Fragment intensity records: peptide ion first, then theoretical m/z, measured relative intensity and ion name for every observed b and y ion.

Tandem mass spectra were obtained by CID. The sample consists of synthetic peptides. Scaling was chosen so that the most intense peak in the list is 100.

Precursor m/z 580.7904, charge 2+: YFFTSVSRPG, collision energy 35
416.225 / 100 = y4, 850.442 / 84 = y8, 515.294 / 53 = y5, 703.373 / 46 = y7, 602.326 / 43 = y6, 311.139 / 42 = b2, 329.193 / 37 = y3, 559.255 / 26 = b4
745.356 / 22 = b6, 458.207 / 18 = b3, 646.287 / 13 = b5, 832.388 / 12 = b7, 425.725 / 11 = y8++, 543.274 / 5 = b9++, 352.190 / 1 = y7++, 499.259 / 1 = y9++
997.510 / 1 = y9

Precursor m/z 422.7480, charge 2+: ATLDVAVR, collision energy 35
672.404 / 100 = y6, 559.320 / 64 = y5, 345.224 / 41 = y3, 336.706 / 33 = y6++, 173.092 / 28 = b2, 444.293 / 26 = y4, 175.119 / 24 = y1, 401.203 / 23 = b4
500.271 / 19 = b5, 387.229 / 15 = y7++, 274.187 / 14 = y2, 571.309 / 8 = b6, 670.377 / 8 = b7, 286.176 / 3 = b3, 773.452 / 1 = y7

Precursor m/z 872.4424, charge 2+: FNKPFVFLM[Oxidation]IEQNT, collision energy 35
733.403 / 100 = b6, 993.556 / 59 = b8, 1011.482 / 47 = y8, 1354.671 / 43 = y11, 1253.675 / 35 = b10, 1382.718 / 31 = b11, 812.913 / 30 = b13++, 1140.591 / 27 = b9
751.329 / 25 = y6, 741.887 / 19 = y12++, 880.472 / 19 = b7, 1510.776 / 18 = b12, 604.294 / 14 = y5, 634.335 / 14 = b5, 755.892 / 12 = b12++, 1110.550 / 12 = y9
491.210 / 11 = y4, 390.214 / 9 = b3, 798.908 / 8 = y13++, 362.167 / 6 = y3, 691.862 / 4 = b11++, 864.413 / 4 = y7, 1482.766 / 4 = y12, 262.119 / 3 = b2
627.341 / 2 = b10++, 487.266 / 1 = b4, 1257.618 / 1 = y10

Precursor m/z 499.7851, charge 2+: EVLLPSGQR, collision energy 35
544.284 / 100 = y5, 455.286 / 26 = b4, 175.119 / 11 = y1, 657.368 / 11 = y6, 342.202 / 10 = b3, 770.452 / 8 = y7, 229.118 / 7 = b2, 385.730 / 7 = y7++
329.188 / 6 = y6++, 272.646 / 4 = y5++, 303.178 / 3 = y2, 435.264 / 3 = y8++, 447.231 / 3 = y4, 824.451 / 3 = b8, 696.393 / 1 = b7

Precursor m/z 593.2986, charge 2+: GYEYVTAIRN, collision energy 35
527.272 / 100 = b9++, 513.198 / 49 = b4, 1053.536 / 47 = b9, 574.331 / 40 = y5, 897.435 / 37 = b8, 612.266 / 31 = b5, 289.162 / 27 = y2, 402.246 / 24 = y3
473.283 / 21 = y4, 784.351 / 19 = b7, 673.399 / 16 = y6, 836.462 / 16 = y7, 713.314 / 14 = b6, 483.256 / 6 = y8++, 350.135 / 5 = b3, 221.092 / 4 = b2
965.505 / 4 = y8

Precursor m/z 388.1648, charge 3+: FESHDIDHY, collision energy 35
443.688 / 100 = y7++, 508.209 / 60 = y8++, 277.118 / 19 = b2, 491.207 / 19 = b8++, 434.167 / 16 = y3, 182.081 / 11 = y1, 308.622 / 11 = b5++, 662.278 / 10 = y5
251.108 / 9 = b4++, 547.251 / 6 = y4, 400.172 / 5 = y6++, 319.140 / 4 = y2, 365.164 / 3 = b6++, 331.643 / 2 = y5++, 422.677 / 2 = b7++, 501.209 / 2 = b4
844.347 / 2 = b7, 616.236 / 1 = b5

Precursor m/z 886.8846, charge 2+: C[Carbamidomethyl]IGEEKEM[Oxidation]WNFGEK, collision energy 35
846.366 / 100 = b7, 750.327 / 33 = y12++, 1056.446 / 28 = y8, 1184.541 / 24 = y9, 1313.583 / 21 = y10, 480.245 / 19 = y4, 927.403 / 18 = y7, 780.367 / 17 = y6
1499.647 / 17 = y12, 594.288 / 16 = y5, 993.402 / 15 = b8, 1293.524 / 13 = b10, 813.832 / 12 = b13++, 333.177 / 11 = y3, 1179.481 / 11 = b9, 589.229 / 10 = b5
1440.592 / 10 = b11, 657.295 / 9 = y10++, 460.186 / 8 = b4, 717.324 / 8 = b6, 1626.656 / 7 = b13, 806.869 / 6 = y13++, 331.143 / 5 = b3, 274.122 / 4 = b2
592.774 / 4 = y9++, 720.800 / 4 = b11++, 721.816 / 4 = y11++, 749.310 / 4 = b12++, 590.244 / 3 = b9++, 1442.626 / 3 = y11, 1497.614 / 2 = b12, 276.155 / 1 = y2
497.204 / 1 = b8++

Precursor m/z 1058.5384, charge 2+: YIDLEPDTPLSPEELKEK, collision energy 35
1482.769 / 100 = y13, 1169.641 / 27 = y10, 1270.689 / 23 = y11, 741.888 / 18 = y13++, 872.472 / 15 = y7, 634.308 / 13 = b5, 862.951 / 10 = y15++, 920.465 / 10 = y16++
959.504 / 9 = y8, 392.182 / 7 = b3, 635.848 / 5 = y11++, 947.436 / 5 = b8, 1611.811 / 5 = y14, 505.266 / 3 = b4, 806.409 / 3 = y14++, 1244.604 / 3 = b11
1385.716 / 3 = y12, 517.334 / 2 = y4, 646.377 / 2 = y5, 846.388 / 2 = b7, 1157.573 / 2 = b10, 1599.742 / 2 = b14, 977.007 / 1 = y17++, 985.486 / 1 = b17++
1470.700 / 1 = b13, 1712.827 / 1 = b15, 1840.922 / 1 = b16

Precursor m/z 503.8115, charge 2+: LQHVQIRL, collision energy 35
383.240 / 100 = y6++, 765.473 / 41 = y6, 529.346 / 22 = y4, 628.414 / 20 = y5, 438.264 / 16 = b7++, 379.209 / 13 = b3, 447.269 / 13 = y7++, 242.150 / 9 = b2
478.277 / 9 = b4, 288.203 / 6 = y2, 401.287 / 5 = y3, 719.420 / 4 = b6, 606.336 / 3 = b5

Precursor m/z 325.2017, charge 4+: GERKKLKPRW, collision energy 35
371.245 / 100 = y8+++, 365.237 / 21 = b9+++, 458.251 / 14 = y3, 280.852 / 13 = b7+++, 229.629 / 11 = y3++, 414.266 / 9 = y6++, 420.774 / 8 = b7++, 343.172 / 6 = b3
300.185 / 4 = b5++, 361.198 / 4 = y2, 187.071 / 3 = b2, 319.212 / 3 = y7+++, 471.267 / 3 = b4, 205.097 / 2 = y1, 313.203 / 2 = b8+++, 350.219 / 2 = y5++
356.727 / 2 = b6++, 276.513 / 1 = y6+++

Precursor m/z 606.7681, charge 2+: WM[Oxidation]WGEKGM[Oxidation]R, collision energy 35
879.414 / 100 = y7, 440.211 / 33 = y7++, 507.271 / 33 = y4, 693.335 / 33 = y6, 334.122 / 22 = b2, 379.176 / 22 = y3, 513.728 / 22 = y8++, 520.201 / 11 = b3
706.265 / 11 = b5

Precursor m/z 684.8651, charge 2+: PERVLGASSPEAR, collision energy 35
571.817 / 100 = y11++, 1123.574 / 42 = b11, 774.374 / 31 = y8, 986.527 / 31 = y10, 652.378 / 24 = b6, 887.458 / 24 = y9, 1194.611 / 19 = b12, 246.156 / 17 = y2
897.479 / 16 = b9, 646.315 / 15 = y6, 383.204 / 12 = b3, 472.251 / 9 = y4, 636.339 / 8 = y12++, 559.283 / 7 = y5, 595.356 / 7 = b5, 723.415 / 7 = b7
482.272 / 6 = b4, 562.291 / 6 = b11++, 597.809 / 6 = b12++, 717.353 / 6 = y7, 227.103 / 5 = b2, 810.447 / 5 = b8, 449.243 / 2 = b9++, 493.767 / 2 = y10++
323.661 / 1 = y6++, 497.769 / 1 = b10++, 994.532 / 1 = b10, 1142.628 / 1 = y11

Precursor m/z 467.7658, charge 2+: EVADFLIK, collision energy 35
520.349 / 100 = y4, 373.281 / 63 = y3, 706.413 / 57 = y6, 635.376 / 42 = y5, 260.197 / 41 = y2, 147.113 / 36 = y1, 353.710 / 30 = y6++, 229.118 / 8 = b2
300.155 / 2 = b3, 415.182 / 1 = b4, 788.419 / 1 = b7